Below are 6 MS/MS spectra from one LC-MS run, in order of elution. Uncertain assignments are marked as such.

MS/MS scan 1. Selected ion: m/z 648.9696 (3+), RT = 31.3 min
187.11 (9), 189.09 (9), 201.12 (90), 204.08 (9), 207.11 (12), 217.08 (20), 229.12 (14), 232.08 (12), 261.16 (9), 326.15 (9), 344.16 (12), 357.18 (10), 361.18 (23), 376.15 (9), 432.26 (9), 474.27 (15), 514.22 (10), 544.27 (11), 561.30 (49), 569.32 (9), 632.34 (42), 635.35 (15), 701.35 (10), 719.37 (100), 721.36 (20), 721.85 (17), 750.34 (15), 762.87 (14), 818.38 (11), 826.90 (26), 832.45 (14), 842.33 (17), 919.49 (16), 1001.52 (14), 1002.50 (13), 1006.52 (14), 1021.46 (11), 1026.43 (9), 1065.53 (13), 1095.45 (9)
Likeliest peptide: none found
Measured neutral mass: 1943.887 Da

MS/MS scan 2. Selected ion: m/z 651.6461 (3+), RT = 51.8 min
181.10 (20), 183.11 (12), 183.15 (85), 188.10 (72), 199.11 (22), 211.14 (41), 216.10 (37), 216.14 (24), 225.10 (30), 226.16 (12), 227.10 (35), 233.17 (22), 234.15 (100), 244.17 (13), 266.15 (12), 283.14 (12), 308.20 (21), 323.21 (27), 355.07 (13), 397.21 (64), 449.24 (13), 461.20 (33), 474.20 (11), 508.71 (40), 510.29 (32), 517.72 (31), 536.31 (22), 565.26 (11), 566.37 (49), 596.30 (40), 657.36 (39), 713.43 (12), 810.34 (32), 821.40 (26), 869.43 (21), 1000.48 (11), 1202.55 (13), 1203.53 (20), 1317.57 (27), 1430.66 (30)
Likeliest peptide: NTPPILDSDGTYFLYSK with a sodium ion in place of a proton (+21.982 Da) (unlocalised) 90%
Measured neutral mass: 1951.916 Da
Peak annotations:
183.15 → int(PI-CO)
188.10 → a(2)
199.11 → y(3)^2+
211.14 → int(PI)
216.10 → b(2)
216.14 → y(2)-H2O
234.15 → y(2)
308.20 → int(PPI)
397.21 → y(3)
510.29 → y(4)
536.31 → int(PPILD)
657.36 → y(5)
821.40 → b(8)-NH3
869.43 → y(15)^2+
1317.57 → y(11)
1430.66 → y(12)

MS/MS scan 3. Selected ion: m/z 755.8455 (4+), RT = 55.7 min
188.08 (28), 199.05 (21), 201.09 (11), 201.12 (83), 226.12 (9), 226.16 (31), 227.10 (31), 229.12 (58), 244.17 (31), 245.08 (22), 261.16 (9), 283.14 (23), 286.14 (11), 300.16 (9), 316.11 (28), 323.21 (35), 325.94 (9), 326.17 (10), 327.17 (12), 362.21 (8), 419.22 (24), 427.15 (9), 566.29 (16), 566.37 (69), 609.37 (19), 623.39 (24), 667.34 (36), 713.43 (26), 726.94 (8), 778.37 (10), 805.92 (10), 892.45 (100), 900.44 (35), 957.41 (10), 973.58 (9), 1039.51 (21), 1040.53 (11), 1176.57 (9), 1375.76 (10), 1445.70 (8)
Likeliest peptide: VEAEDLGIYYC[+57.0215]WQN[+0.9840]THFPQTFGGGTK with an M+1 precursor 60%; alternatively VEAEDLGIYYC[+57.0215]WQ[+0.9840]NTHFPQTFGGGTK with an M+1 precursor 20%; alternatively VEAEDLGIYYC[+57.0215]WQNTHFPQTFGGGTK with an M+2 precursor 10%
The extra dalton could be deamidation or an isotope peak.
Measured neutral mass: 3019.353 Da (M+1 peak)
Peak annotations for the leading candidate:
201.12 → a(2)
229.12 → b(2)
286.14 → int(DLG)
300.16 → b(3)
316.11 → int(AED)
327.17 → int(PQT)
362.21 → y(4)
419.22 → y(5)
566.29 → y(6)
667.34 → y(7)
778.37 → y(8)-NH3
892.45 → y(9)
1039.51 → y(10)
1176.57 → y(11)

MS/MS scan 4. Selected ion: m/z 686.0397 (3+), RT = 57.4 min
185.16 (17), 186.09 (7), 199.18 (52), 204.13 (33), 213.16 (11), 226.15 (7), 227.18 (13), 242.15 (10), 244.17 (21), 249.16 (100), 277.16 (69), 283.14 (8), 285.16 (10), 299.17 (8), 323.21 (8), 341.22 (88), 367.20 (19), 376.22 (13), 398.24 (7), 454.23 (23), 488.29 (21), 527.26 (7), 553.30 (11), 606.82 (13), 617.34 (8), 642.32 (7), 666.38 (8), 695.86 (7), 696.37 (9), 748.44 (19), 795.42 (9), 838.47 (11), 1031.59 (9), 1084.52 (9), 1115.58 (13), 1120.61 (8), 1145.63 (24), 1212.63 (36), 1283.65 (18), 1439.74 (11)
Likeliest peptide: YLVLQGVAPGQLELVSYGK with a sodium ion in place of a proton (+21.982 Da); the site is not settled 90%
Measured neutral mass: 2055.097 Da
Peak annotations:
185.16 → int(LV-CO)
186.09 → int(QG)
204.13 → y(2)
213.16 → int(LV)
242.15 → int(LQ)
249.16 → a(2)
277.16 → b(2)
283.14 → int(PGQ)
285.16 → int(QGV)
299.17 → int(LQG)
341.22 → int(VLQ)
367.20 → y(3)
376.22 → b(3)
398.24 → int(VLQG)
454.23 → y(4)
553.30 → y(5)
606.82 → y(11)^2+
666.38 → y(6)
1115.58 → y(10)
1212.63 → y(11)
1283.65 → y(12)
1439.74 → y(14)

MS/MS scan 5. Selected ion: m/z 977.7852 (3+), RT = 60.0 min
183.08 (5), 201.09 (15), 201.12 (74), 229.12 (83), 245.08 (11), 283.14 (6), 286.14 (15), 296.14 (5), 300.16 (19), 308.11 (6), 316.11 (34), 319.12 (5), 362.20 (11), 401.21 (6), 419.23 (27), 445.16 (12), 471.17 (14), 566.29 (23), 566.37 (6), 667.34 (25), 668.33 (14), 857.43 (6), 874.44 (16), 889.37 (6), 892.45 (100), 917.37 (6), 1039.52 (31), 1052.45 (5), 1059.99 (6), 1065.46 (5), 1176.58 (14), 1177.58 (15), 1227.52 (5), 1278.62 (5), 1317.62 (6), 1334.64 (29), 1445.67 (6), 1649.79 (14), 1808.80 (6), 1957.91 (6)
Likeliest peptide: VEAEDLGVYYC[+57.0215]FQGSHFPYTFGGGTK with an M+2 precursor 60%; alternatively something else 40%
Measured neutral mass: 2930.334 Da (M+2 peak)
Peak annotations:
201.12 → a(2)
229.12 → b(2)
286.14 → int(DLG)
300.16 → b(3)
316.11 → int(AED)
362.20 → y(4)
419.23 → y(5)
445.16 → int(EAED)
471.17 → int(YC[+57.0215]F)
566.29 → y(6)
667.34 → y(7)

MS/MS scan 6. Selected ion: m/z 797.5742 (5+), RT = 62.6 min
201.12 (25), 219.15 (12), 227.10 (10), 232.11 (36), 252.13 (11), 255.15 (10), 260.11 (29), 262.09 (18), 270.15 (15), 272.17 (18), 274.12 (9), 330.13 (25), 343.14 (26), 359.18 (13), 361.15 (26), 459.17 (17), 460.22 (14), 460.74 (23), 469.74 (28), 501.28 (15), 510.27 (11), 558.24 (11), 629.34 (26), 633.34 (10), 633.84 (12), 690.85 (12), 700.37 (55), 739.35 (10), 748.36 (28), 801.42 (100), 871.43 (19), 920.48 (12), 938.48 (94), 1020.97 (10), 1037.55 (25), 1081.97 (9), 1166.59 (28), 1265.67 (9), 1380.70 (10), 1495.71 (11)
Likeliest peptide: VTC[+57.0215]VVVDISKDDPEVQFSWFVDDVEVHTAQTQPR and a calcium ion in place of two protons (+37.947 Da), position not fixed by the fragments 40%; alternatively something else 60%
Measured neutral mass: 3982.835 Da
Peak annotations:
201.12 → b(2)
227.10 → int(PE)
232.11 → int(C[+57.0215]V-CO)
255.15 → y(2)-NH3
260.11 → int(C[+57.0215]V)
262.09 → int(TC[+57.0215])
272.17 → y(2)
274.12 → int(SW)
330.13 → int(VDD)
343.14 → b(3)-H2O
359.18 → int(C[+57.0215]VV)
361.15 → b(3)
459.17 → int(DDVE)
460.22 → b(4)
460.74 → y(8)-H2O^2+
469.74 → y(8)^2+
501.28 → y(4)
510.27 → y(9)-H2O^2+
629.34 → y(5)
633.34 → y(11)^2+
633.84 → y(11)^2+ isotope
690.85 → y(12)^2+
700.37 → y(6)
739.35 → y(13)-H2O^2+
748.36 → y(13)^2+
801.42 → y(7)
871.43 → y(15)^2+
920.48 → y(8)-H2O
938.48 → y(8)
1037.55 → y(9)
1166.59 → y(10)
1265.67 → y(11)
1380.70 → y(12)
1495.71 → y(13)

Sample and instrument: Digested with trypsin. MS/MS on Q Exactive, fragmentation by HCD.